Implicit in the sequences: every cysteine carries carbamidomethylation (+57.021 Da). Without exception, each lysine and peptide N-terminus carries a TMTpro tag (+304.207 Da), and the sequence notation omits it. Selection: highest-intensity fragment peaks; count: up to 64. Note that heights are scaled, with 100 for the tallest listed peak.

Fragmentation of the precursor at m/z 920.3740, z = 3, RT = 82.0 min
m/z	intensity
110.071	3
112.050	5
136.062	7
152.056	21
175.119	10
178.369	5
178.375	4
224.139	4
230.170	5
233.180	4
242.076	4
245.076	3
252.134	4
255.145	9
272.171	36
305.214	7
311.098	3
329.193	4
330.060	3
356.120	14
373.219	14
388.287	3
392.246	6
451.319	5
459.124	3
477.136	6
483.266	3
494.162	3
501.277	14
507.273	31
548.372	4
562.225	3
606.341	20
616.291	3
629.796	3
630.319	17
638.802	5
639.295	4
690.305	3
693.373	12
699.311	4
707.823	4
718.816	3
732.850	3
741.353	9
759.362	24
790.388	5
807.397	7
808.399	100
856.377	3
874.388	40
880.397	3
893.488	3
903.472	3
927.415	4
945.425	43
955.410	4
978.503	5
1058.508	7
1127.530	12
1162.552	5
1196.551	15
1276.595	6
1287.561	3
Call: SDVSDIGS(+79.97)DNCS(+79.97)LADEEQTPR
Reliability: 99%
Modifications: phosphorylation on S8 and phosphorylation on S12
Formula: C97[13C]7H170N28[15N]2O51P2S
Precursor mass error: -0.0 ppm
Source protein: Brefeldin A-inhibited guanine nucleotide-exchange protein 3 (Arfgef3, Q3UGY8)
Taxon: Mus musculus
Residues the ladder does not order: I6-G7, S8-S12
Fragment matches:
110.071	3	none
112.050	5	none
136.062	7	none
152.056	21	none
175.119	10	y1
178.369	5	none
178.375	4	none
224.139	4	none
230.170	5	none
233.180	4	none
242.076	4	none
245.076	3	internal DE
252.134	4	none
255.145	9	y2-NH3
272.171	36	y2
305.214	7	intact tag
311.098	3	none
329.193	4	none
330.060	3	none
356.120	14	none
373.219	14	y3
388.287	3	none
392.246	6	b1
451.319	5	none
459.124	3	none
477.136	6	none
483.266	3	y4-H2O
494.162	3	none
501.277	14	y4
507.273	31	b2
548.372	4	none
562.225	3	none
606.341	20	b3
616.291	3	none
629.796	3	none
630.319	17	y5
638.802	5	none
639.295	4	none
690.305	3	none
693.373	12	b4
699.311	4	none
707.823	4	none
718.816	3	none
732.850	3	none
741.353	9	y6-H2O
759.362	24	y6
790.388	5	b5-H2O
807.397	7	none
808.399	100	b5
856.377	3	y7-H2O
874.388	40	y7
880.397	3	none
893.488	3	none
903.472	3	b6-H2O
927.415	4	y8-H2O
945.425	43	y8
955.410	4	none
978.503	5	b7
1058.508	7	y9
1127.530	12	y10-H3PO4
1162.552	5	b9-H3PO4
1196.551	15	none
1276.595	6	b10-H3PO4
1287.561	3	y11-H3PO4

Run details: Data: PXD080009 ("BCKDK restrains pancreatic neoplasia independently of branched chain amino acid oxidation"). Sample organism: Mus musculus. Sample conditions: material: pancreas tissue; extract: phosphopeptide enrichment (Fe-NTA). The enzyme used for digestion was trypsin. Fragment spectra were generated by HCD and measured on Orbitrap Fusion Lumos.